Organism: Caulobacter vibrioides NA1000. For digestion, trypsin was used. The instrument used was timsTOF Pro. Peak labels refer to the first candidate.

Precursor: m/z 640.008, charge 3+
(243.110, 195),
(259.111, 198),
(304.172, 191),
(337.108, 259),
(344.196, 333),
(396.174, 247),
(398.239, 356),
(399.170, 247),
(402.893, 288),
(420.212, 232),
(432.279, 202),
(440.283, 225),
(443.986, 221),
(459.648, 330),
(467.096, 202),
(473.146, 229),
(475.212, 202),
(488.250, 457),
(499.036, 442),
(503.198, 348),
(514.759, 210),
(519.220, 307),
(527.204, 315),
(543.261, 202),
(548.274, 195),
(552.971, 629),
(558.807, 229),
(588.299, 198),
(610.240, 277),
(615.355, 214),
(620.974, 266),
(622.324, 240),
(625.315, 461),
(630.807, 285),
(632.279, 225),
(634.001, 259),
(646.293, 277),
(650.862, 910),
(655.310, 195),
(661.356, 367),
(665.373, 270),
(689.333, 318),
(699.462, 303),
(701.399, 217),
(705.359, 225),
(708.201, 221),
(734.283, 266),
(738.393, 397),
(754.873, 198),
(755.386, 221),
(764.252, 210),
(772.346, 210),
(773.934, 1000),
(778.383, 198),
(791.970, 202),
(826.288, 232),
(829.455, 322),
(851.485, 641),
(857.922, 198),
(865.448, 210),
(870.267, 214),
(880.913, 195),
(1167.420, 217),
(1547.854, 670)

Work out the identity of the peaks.
488.250 is y4 | 625.315 is y5 +H | 738.393 is y6 +L | 851.485 is y7 +L | 558.807 is y10++ +GAH | 615.355 is y11++ +L | 650.862 is y12++ +A | 773.934 is y14++ +FV | 519.220 is b5 | 689.333 is b7 +VA | 829.455 is y15-NH3++ | 634.001 is prec-H2O+++

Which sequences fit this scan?
GGEQFVALGAHLLHQGQR
Certainty: 0.99
Could also be: nothing close

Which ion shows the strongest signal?
Ion y14++ is the peak at m/z 773.934: the last 14 residues (FVALGAHLLHQGQR), charge 2+.

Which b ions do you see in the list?
b5 and b7.

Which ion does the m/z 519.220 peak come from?
At m/z 519.220: b5, corresponding to the first 5 residues (GGEQF), charge 1+.

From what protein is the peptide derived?
Periplasmic multidrug efflux lipoprotein (CCNA_01865, A0A0H3C8Z7), residues 336 to 353.